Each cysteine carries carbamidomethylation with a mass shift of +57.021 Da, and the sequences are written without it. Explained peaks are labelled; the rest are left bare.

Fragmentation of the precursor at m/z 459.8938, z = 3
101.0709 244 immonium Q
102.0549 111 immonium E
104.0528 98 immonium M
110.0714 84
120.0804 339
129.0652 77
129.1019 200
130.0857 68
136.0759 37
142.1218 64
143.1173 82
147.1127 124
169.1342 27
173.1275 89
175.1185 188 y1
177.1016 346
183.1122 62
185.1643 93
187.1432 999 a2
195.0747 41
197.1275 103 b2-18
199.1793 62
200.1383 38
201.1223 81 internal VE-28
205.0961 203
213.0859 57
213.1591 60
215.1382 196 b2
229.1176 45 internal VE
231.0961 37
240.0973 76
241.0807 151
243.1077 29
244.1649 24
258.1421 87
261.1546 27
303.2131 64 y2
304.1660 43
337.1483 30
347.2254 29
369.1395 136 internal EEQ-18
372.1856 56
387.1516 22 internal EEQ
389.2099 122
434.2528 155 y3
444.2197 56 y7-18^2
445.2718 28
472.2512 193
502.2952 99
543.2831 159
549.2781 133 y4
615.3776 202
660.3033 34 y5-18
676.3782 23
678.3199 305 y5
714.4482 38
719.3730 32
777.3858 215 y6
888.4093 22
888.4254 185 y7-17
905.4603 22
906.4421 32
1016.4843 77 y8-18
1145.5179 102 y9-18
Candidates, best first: {"TLEEQVEDMKR": "99%"}
Molecular formula: C56H96N16O22S; Monoisotopic mass: 1376.6606 Da; Backbone bonds with an ion: 7 of 10; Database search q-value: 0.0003

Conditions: Proteins were cut into peptides with trypsin. The instrument was Q Exactive. Fragment peaks have been charge-reduced to 1+ wherever their charge could be determined.